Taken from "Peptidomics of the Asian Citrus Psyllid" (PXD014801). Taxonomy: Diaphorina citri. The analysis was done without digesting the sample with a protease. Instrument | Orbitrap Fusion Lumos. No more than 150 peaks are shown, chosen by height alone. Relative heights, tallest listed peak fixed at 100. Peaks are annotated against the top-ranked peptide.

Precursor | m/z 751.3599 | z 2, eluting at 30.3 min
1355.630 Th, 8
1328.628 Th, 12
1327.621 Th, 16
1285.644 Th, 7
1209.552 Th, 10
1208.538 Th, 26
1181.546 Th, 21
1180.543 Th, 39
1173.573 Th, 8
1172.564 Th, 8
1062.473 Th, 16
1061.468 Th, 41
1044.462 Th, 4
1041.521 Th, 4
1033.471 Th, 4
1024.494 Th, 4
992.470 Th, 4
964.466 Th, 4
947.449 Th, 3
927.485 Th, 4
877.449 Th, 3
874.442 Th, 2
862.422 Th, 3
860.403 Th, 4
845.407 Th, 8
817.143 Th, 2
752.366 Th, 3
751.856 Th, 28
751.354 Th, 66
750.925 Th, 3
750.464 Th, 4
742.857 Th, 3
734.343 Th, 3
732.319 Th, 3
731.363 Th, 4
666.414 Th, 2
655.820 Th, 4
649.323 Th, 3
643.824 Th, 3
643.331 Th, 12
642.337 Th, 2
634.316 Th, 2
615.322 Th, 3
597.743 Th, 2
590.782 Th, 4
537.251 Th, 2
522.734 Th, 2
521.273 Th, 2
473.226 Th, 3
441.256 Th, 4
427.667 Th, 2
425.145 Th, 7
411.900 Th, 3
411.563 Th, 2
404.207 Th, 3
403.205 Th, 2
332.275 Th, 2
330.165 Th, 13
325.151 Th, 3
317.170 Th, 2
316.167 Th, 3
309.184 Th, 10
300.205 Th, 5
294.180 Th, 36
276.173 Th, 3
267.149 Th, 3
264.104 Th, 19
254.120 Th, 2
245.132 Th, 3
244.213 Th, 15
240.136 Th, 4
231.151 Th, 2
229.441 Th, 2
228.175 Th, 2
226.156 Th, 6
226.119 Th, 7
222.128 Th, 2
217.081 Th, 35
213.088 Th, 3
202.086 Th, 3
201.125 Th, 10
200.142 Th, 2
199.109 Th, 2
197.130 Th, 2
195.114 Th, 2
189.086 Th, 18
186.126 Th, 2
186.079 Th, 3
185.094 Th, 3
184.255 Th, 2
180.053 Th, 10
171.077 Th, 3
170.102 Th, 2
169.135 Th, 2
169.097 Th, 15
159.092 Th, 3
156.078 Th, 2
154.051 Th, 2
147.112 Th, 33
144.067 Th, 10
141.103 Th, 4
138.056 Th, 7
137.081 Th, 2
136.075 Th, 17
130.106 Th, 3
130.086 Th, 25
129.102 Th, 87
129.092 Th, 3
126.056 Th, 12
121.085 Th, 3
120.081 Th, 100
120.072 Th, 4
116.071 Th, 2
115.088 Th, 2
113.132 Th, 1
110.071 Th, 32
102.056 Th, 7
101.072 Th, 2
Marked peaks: {"147.112": "y(1)", "294.180": "y(2)", "441.256": "y(3)", "642.337": "y(5)", "927.485": "y(7)", "1041.521": "y(8)", "521.273": "y(8) 2+", "1172.564": "y(9)", "1285.644": "y(10)", "643.331": "y(10) 2+", "217.081": "b(2)", "330.165": "b(3)", "731.363": "b(6)", "860.403": "b(7)", "947.449": "b(8)", "1061.468": "b(9)", "1208.538": "b(10)", "1355.630": "b(11)", "129.102": "y(1)-H2O", "130.086": "y(1)-NH3", "276.173": "y(2)-H2O", "1024.494": "y(8)-NH3", "634.316": "y(10)-H2O 2+", "1044.462": "b(9)-NH3", "522.734": "b(9)-NH3 2+", "189.086": "a(2)", "1327.621": "a(11)", "742.857": "prec-NH3 2+", "202.086": "int. SN", "102.056": "immonium E", "120.081": "immonium F", "121.085": "immonium F M+1", "130.106": "y(1)-H2O M+1", "1062.473": "b(9) M+1", "1173.573": "y(9) M+1", "1209.552": "b(10) M+1", "1328.628": "a(11) M+1"}
Peptide call: SELMNRESNFFK (99%)
Mass error: +1.4 ppm | Bonds covered: 10 of 11 | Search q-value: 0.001 | Neutral mass: 1500.705 Da | Order not fixed by the main ion series: S1-E2